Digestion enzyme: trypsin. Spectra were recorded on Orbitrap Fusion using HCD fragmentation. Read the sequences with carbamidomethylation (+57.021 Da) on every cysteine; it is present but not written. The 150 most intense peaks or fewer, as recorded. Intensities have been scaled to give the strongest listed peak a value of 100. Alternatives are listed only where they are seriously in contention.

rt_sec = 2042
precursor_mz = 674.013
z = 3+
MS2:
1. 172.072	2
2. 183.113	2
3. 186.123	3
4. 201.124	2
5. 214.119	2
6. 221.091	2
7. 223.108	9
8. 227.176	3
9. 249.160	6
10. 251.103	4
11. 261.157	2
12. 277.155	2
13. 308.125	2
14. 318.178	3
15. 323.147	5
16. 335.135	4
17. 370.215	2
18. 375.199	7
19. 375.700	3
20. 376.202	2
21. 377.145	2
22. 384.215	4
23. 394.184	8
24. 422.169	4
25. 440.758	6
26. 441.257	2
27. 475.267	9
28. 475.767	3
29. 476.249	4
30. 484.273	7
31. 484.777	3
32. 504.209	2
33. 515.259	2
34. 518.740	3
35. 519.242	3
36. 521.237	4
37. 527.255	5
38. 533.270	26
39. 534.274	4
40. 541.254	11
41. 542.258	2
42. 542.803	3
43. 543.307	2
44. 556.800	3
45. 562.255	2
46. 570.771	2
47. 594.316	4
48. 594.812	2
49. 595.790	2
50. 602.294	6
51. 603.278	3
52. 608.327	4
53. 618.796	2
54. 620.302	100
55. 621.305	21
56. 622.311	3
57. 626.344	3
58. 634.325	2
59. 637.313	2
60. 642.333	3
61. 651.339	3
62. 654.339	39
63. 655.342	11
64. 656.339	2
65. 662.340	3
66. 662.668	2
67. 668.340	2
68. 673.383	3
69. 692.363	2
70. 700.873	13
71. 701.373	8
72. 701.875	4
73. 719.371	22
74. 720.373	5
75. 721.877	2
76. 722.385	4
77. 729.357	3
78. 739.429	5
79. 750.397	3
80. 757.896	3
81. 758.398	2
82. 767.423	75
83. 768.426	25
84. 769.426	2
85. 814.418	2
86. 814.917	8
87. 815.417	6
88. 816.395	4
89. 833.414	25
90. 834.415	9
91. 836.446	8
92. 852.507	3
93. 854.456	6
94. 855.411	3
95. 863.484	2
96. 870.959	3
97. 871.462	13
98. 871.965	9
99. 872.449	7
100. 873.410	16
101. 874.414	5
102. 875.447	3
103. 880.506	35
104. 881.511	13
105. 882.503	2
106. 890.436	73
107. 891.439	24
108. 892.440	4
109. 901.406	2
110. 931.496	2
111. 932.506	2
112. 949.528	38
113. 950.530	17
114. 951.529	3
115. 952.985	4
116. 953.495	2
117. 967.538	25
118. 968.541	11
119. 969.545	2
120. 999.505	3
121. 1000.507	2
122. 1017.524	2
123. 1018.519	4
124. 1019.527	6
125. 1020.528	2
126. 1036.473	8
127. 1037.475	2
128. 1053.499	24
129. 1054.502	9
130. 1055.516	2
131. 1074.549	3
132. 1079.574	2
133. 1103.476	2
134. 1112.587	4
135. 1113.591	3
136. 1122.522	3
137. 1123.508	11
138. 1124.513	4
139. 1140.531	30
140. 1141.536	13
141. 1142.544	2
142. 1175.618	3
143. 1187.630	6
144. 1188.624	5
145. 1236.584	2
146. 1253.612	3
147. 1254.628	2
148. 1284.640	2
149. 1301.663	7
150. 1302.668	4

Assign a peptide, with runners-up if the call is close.
NAHAFLLLSYGNVSGTGGNK, near certain

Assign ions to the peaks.
ion	m/z
int. GN	172.072
int. LS-H2O	183.113
int. NV-CO	186.123
int. LS	201.124
int. NV	214.119
int. YG	221.091
int. SY-CO	223.108
int. LL	227.176
int. SY	251.103
y2+	261.157
int. SYG	308.125
y3+	318.178
b3+	323.147
int. YGN	335.135
y4+	375.199
y4+ M+1	376.202
b7++	384.215
b4+	394.184
int. SYGN	422.169
b8++	440.758
b8++ M+1	441.257
b9-H2O++	475.267
b9-H2O++ M+1	475.767
y5+	476.249
b9++	484.273
b9++ M+1	484.777
y6-H2O+	515.259
y11-NH3++	518.740
y11-NH3++ M+1	519.242
y11++	527.255
y6+	533.270
y6+ M+1	534.274
b5+	541.254
b5+ M+1	542.258
b10-H2O++	556.800
y12-NH3++	562.255
y12++	570.771
b11++	594.316
y7-H2O+	602.294
y7-NH3+	603.278
y13-NH3++	618.796
y7+	620.302
y7+ M+1	621.305
y7+ M+2	622.311
a6+	626.344
b6-NH3+	637.313
b12-H2O++	642.333
b12++	651.339
b6+	654.339
b6+ M+1	655.342
parent-NH3+++	668.340
b13-NH3++	692.363
b13++	700.873
b13++ M+1	701.373
b13++ M+2	701.875
y8+	719.371
y8+ M+1	720.373
a7+	739.429
b7-NH3+	750.397
b7+	767.423
b7+ M+1	768.426
b7+ M+2	769.426
b16-H2O++	814.418
b16-NH3++	814.917
b16-NH3++ M+1	815.417
y9-NH3+	816.395
y9+	833.414
y9+ M+1	834.415
a8+	852.507
b8-NH3+	863.484
y10-NH3+	873.410
y10-NH3+ M+1	874.414
b8+	880.506
b8+ M+1	881.511
y10+	890.436
y10+ M+1	891.439
y10+ M+2	892.440
b9-H2O+	949.528
b9-H2O+ M+1	950.530
b9-H2O+ M+2	951.529
b9+	967.538
b9+ M+1	968.541
b9+ M+2	969.545
y11-NH3+	1036.473
y11-NH3+ M+1	1037.475
y11+	1053.499
y11+ M+1	1054.502
b10-H2O+	1112.587
b10-H2O+ M+1	1113.591
y12-H2O+	1122.522
y12-NH3+	1123.508
y12-NH3+ M+1	1124.513
y12+	1140.531
y12+ M+1	1141.536
y12+ M+2	1142.544
b11+	1187.630
b11+ M+1	1188.624
y13-NH3+	1236.584
y13+	1253.612
b12-NH3+	1284.640
b12+	1301.663
b12+ M+1	1302.668

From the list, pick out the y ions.
y2, y3, y4, y5, y6, y7, y8, y9, y10, y11, y12 and y13.

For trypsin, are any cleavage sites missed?
No.

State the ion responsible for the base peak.
Identity of m/z 620.302: y7+ - the last 7 residues (SGTGGNK), charge 1+.